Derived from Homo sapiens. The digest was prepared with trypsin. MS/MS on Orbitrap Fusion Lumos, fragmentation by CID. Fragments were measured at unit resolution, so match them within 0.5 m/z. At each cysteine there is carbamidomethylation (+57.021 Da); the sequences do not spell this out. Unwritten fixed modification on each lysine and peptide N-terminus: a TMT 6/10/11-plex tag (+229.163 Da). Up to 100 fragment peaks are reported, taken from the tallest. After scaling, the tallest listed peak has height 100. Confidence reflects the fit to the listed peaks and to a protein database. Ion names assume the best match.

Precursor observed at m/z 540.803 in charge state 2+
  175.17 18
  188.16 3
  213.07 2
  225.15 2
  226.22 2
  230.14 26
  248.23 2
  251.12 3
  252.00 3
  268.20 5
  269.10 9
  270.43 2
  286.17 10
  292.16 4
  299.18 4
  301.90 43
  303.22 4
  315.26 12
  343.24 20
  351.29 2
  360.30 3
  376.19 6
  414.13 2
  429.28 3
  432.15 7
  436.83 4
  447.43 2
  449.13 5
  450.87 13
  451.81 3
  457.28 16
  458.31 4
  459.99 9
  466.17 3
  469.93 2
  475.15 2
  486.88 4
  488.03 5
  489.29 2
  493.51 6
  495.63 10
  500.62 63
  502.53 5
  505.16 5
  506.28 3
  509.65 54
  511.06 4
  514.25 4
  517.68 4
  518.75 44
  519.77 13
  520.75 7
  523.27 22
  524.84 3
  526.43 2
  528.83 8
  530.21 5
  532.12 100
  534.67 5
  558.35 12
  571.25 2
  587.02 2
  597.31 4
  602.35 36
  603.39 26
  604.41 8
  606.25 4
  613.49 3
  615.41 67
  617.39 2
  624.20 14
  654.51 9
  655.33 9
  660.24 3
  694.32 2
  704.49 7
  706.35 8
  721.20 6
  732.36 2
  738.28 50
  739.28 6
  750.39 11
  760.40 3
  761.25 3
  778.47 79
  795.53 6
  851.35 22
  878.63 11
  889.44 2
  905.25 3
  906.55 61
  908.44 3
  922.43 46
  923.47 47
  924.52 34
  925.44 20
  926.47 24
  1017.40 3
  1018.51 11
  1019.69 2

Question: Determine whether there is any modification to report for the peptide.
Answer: Negative.

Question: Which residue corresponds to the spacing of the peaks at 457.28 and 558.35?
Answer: The spacing comes out at 101.07. That corresponds to threonine (T), residue mass 101.05.

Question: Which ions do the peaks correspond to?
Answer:
  175.17 y1+
  303.22 y2+
  466.17 y3+
  523.27 y4+
  624.20 y5+
  738.28 y6+
  343.24 b1+
  457.28 b2+
  558.35 b3+
  615.41 b4+
  778.47 b5+
  906.55 b6+
  286.17 y2-NH3+
  597.31 b4-H2O+
  760.40 b5-H2O+
  889.44 b6-NH3+
  315.26 a1+
  429.28 a2+
  532.12 prec-H2O++
  458.31 b2+ isotope
  739.28 y6+ isotope

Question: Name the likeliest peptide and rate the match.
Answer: LNTGYQR
How sure: 0.99

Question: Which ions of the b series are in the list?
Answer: b1, b2, b3, b4, b5 and b6.

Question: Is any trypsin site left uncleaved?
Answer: Missed sites: 0.